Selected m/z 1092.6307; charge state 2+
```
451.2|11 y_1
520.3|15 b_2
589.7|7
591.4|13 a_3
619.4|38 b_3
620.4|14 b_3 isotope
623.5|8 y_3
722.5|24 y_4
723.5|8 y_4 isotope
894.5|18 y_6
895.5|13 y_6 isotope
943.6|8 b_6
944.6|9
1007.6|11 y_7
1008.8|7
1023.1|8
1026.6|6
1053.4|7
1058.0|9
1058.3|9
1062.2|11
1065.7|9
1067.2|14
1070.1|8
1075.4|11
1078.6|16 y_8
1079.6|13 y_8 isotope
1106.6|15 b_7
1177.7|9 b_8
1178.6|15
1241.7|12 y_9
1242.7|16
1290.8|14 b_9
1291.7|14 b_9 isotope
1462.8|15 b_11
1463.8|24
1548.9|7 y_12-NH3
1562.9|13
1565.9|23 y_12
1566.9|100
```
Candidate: (tmtpro)-TNVPNIYAIGDVTAK(tmtpro)
Chance of being right: 99%
PTMs: a TMTpro tag on the N-terminus and a TMTpro tag on K15 | Molecular formula: C86[13C]14H164N20[15N]4O29 | Matched intensity: 53% | Source protein: Dihydrolipoyl dehydrogenase (KY5_0322, A0A291Q0T0)

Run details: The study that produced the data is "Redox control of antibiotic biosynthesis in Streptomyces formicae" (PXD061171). Species: Streptomyces formicae. Recorded for this sample: material: whole-cell biomass; medium: SFM agar; time: 5 days growth. The digestion used trypsin. The peptide ions were fragmented by CID; the mass spectrometer was Orbitrap Eclipse. The fragment scans are low resolution (about ±0.5 m/z).